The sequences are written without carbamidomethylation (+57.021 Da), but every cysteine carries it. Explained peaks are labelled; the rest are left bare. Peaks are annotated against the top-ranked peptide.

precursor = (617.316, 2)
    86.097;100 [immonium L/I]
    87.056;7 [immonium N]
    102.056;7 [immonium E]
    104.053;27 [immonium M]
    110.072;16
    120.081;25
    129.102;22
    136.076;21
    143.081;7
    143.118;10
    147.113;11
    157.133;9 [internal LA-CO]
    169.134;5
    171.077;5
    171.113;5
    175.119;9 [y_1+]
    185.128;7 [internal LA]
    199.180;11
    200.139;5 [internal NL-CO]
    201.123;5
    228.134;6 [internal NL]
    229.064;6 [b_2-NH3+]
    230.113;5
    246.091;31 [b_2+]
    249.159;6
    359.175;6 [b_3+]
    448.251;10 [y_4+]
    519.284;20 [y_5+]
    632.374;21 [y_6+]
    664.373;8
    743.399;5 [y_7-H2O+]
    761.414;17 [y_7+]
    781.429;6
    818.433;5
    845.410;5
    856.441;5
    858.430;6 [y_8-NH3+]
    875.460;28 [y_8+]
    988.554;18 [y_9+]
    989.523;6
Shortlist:
  MNLNELATATR | 99%
Formula: C50H88N16O18S | Intensity explained: 65% | Protein: Acetolactate synthase (ilvB, B0MCE4) | Location: 441-451 | Protein's organism: Anaerostipes caccae | Order taken from the database: M1-N2, T8-T10

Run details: Species in the dataset: Anaerostipes caccae and Pseudoramibacter alactolyticus. The enzyme used for digestion was trypsin. Instrument and fragmentation method: Q Exactive, HCD.